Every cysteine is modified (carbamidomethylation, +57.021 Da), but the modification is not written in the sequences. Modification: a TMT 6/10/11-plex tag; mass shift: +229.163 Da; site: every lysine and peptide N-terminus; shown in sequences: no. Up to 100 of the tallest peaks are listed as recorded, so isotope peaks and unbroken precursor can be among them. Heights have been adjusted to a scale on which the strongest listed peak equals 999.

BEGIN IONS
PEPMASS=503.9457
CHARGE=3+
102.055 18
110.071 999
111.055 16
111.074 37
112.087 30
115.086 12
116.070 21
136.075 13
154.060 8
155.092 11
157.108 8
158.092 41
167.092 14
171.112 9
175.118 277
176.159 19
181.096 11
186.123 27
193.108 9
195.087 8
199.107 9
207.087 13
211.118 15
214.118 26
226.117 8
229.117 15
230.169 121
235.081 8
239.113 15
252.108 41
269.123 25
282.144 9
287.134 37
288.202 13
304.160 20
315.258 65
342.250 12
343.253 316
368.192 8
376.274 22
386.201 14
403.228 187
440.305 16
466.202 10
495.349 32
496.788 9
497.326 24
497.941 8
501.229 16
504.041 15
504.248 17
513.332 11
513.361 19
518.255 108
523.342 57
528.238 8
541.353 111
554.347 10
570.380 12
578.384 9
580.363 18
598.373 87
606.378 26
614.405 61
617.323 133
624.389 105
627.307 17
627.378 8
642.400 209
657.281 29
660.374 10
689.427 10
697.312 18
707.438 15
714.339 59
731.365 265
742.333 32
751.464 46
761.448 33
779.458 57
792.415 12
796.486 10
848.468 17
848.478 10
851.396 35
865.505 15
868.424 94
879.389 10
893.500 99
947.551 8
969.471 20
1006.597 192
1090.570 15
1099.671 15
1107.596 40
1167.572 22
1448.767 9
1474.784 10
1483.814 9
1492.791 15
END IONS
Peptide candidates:
1) LPTTHNVDVER (confidence 0.99)
Formula: C62[13C]4H109N18[15N]O21 | Theoretical neutral mass: 1508.8150 Da | Backbone bonds with an ion: 10 of 10 | Precursor neutral mass: 1508.815 Da | Order taken from the database: none
Annotation:
imm H: 110.071
b1: 343.253
y1: 175.118
y6: 731.365
b4: 642.400
y3: 403.228
y5: 617.323
cleaved tag: 230.169
b3: 541.353
y4: 518.255
b4-18: 624.389
b6: 893.500
y7: 868.424
a1: 315.258
a4: 614.405
y6-17: 714.339
b5: 779.458
b3-18: 523.342
a5: 751.464
internal HN: 252.108
y1-17: 158.092
b8: 1107.596
y2-17: 287.134
imm H isotope: 111.074
y7-17: 851.396
b5-18: 761.448
imm R-17: 112.087
internal NV-28: 186.123
internal NV: 214.118
y10: 1167.572
y2: 304.160
y8: 969.471
a3: 513.361
imm E: 102.055
b2: 440.305
y4-17: 501.229
internal VE: 229.117
a6: 865.505
b8-17: 1090.570
internal TH-28: 211.118
internal TH: 239.113
y3-17: 386.201
internal PT-18: 181.096
internal HNVD: 466.202
internal PT: 199.107
internal PT-28: 171.112
b7^2+: 496.788
y1-18: 157.108
p-18^3+: 497.941

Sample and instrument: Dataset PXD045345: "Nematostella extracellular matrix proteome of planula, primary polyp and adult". The sample was taken from Nematostella vectensis. Recorded for this sample: material: decellularized mesoglea (extracellular matrix). For digestion, trypsin was used. Mass spectrometer used: Q Exactive.